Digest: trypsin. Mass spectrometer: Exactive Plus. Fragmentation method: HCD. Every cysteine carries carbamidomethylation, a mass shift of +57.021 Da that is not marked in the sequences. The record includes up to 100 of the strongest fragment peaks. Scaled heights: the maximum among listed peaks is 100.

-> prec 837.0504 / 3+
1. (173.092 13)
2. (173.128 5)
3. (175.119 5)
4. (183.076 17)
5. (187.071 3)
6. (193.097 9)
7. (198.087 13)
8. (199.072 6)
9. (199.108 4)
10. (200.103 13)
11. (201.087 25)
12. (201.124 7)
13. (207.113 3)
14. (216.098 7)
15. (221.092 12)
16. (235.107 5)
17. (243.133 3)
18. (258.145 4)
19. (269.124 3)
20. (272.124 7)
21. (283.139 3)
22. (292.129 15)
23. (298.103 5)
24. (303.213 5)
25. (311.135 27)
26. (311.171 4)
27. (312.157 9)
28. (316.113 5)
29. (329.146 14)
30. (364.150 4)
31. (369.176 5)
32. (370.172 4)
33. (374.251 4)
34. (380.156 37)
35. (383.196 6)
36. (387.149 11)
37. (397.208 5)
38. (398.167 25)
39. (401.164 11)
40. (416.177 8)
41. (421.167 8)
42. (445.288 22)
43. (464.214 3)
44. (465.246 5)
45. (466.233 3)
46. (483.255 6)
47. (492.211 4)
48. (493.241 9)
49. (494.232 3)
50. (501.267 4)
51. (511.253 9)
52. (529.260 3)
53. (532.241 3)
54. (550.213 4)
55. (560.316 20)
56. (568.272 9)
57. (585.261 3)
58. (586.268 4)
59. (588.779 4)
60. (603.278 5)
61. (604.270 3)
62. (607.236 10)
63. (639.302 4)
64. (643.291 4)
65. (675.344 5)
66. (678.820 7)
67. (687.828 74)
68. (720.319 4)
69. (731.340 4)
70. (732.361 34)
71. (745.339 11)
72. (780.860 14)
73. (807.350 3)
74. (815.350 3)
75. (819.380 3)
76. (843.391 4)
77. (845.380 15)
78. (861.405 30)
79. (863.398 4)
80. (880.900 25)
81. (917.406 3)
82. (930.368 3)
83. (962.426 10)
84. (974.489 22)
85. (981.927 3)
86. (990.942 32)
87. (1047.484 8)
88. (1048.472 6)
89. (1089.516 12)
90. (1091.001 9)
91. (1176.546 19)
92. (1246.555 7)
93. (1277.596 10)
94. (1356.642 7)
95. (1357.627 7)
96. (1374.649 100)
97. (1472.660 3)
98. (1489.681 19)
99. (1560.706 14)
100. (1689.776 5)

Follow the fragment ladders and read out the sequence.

The neutral mass is 2508.129 Da for the 3+ precursor at m/z 837.0504.

y series read C-terminus first; origin at water plus a proton (19.018):
y2 303.213: +284.195 = tentatively K + R, order unknown
y3 374.251: +71.038 = A
y4 445.288: +71.037 = A
y5 560.316: +115.028 = D
y6 675.344: +115.028 = D
y7 732.361: +57.017 = G
y8 861.405: +129.044 = E
y9 974.489: +113.084 = L/I
y10 1089.516: +115.027 = D
y11 1176.546: +87.030 = S
y12 1277.596: +101.050 = T
y13 1374.649: +97.053 = P
y14 1489.681: +115.032 = D
y15 1560.706: +71.025 = A
Between the last y ion and the whole peptide (MH+): 948.43 = a gap that this step does not resolve

b series, N-terminal end first, starting from the mass of a proton (1.007):
b2 201.087: +200.080 = tentatively A + E, order unknown
b3 329.146: +128.059 = Q
b4 416.177: +87.031 = S
b5 529.260: +113.083 = L/I

b 529.260 plus y 1560.706 differs from the neutral mass plus two protons by 420.18 = a gap that this step does not resolve

So far the sequence reads (200.080 Da)QSL(420.18 Da)ADPTSDLEGDDAA(284.195 Da), with masses in place of the unread parts. Leu and Ile weigh the same, so both are written L.

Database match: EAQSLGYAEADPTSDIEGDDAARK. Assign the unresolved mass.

200.080 = EA (calculated 200.080)
420.18 = GYAE (calculated 420.164)
284.195 = RK (calculated 284.196)
Calculated mass 2508.125 Da; observed 2508.129 Da.

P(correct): 0.99
Matched peaks: 173.092 a2; 173.128 internal SL-CO; 183.076 b2-H2O; 187.071 internal AD; 193.097 internal GY-CO; 198.087 internal QS-H2O; 199.108 internal PT; 200.103 internal AQ; 201.087 b2; 201.124 internal SL; 207.113 internal YA-CO; 216.098 internal QS; 221.092 internal GY; 235.107 internal YA; 243.133 internal IE; 258.145 internal SLG; 272.124 internal AEA; 292.129 internal GYA; 298.103 internal EAD-H2O; 303.213 y2; 311.135 b3-H2O; 316.113 internal EAD; 329.146 b3; 364.150 internal YAE; 374.251 y3; 387.149 internal AEAD; 398.167 b4-H2O; 401.164 internal DPTS; 416.177 b4; 445.288 y4; 501.267 a5; 511.253 b5-H2O; 529.260 b5; 560.316 y5; 568.272 b6-H2O; 588.779 y11^2; 639.302 y12^2; 643.291 internal PTSDIE; 675.344 y6; 678.820 y13-H2O^2; 687.828 y13^2; 731.340 b7-H2O; 732.361 y7; 745.339 y14^2; 780.860 y15^2; 843.391 y8-H2O; 845.380 y16^2; 861.405 y8; 880.900 y17^2; 962.426 y18^2; 974.489 y9; 990.942 y19^2; 1047.484 y20^2; 1089.516 y10; 1091.001 y21^2; 1176.546 y11; 1277.596 y12; 1356.642 y13-H2O; 1357.627 y13-NH3; 1374.649 y13; 1472.660 y14-NH3; 1489.681 y14; 1560.706 y15